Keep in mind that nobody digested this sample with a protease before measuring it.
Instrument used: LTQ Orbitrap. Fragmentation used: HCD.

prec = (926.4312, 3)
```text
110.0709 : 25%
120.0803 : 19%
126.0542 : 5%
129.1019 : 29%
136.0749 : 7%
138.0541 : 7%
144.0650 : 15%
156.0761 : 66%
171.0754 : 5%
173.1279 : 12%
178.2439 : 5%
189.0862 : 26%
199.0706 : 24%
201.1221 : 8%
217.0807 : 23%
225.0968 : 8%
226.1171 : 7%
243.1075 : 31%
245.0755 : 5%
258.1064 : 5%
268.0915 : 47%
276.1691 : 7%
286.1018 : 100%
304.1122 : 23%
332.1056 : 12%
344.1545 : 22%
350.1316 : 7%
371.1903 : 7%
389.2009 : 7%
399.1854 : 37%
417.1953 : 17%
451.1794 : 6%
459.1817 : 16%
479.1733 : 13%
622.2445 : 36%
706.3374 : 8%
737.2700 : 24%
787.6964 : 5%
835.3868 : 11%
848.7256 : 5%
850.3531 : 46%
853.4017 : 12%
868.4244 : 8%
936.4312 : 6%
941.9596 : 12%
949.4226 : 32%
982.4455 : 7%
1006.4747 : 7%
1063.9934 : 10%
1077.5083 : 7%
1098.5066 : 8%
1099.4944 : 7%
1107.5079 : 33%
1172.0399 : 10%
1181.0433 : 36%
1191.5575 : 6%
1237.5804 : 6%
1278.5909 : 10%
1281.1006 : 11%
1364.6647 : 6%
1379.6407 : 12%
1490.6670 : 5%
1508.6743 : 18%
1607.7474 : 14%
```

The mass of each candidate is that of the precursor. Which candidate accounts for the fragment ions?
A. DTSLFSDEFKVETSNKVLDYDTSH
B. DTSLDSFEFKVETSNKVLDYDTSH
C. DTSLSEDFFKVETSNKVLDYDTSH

Candidate A. Totals of matched b and y ions: 25 for A, 23 for B and 22 for C.

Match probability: 99%
Fragment ions: 110.0709 (Imm-H) | 120.0803 (Imm-F) | 136.0749 (Imm-Y) | 156.0761 (y1) | 173.1279 (internal SL-CO) | 189.0862 (a2) | 199.0706 (b2-H2O) | 201.1221 (internal SL) | 217.0807 (b2) | 225.0968 (y2-H2O) | 243.1075 (y2) | 245.0755 (internal DE) | 276.1691 (internal FK) | 286.1018 (b3-H2O) | 304.1122 (b3) | 332.1056 (internal SDE) | 344.1545 (y3) | 350.1316 (internal FSD) | 389.2009 (a4) | 399.1854 (b4-H2O) | 417.1953 (b4) | 459.1817 (y4) | 479.1733 (internal FSDE) | 622.2445 (y5) | 737.2700 (y6) | 850.3531 (y7) | 868.4244 (y15^2) | 941.9596 (y16^2) | 949.4226 (y8) | 1006.4747 (y17^2) | 1063.9934 (y18^2) | 1077.5083 (y9) | 1098.5066 (y19-H2O^2) | 1107.5079 (y19^2) | 1172.0399 (y20-H2O^2) | 1181.0433 (y20^2) | 1191.5575 (y10) | 1237.5804 (y21^2) | 1278.5909 (y11) | 1281.1006 (y22^2) | 1379.6407 (y12) | 1490.6670 (y13-H2O) | 1508.6743 (y13) | 1607.7474 (y14)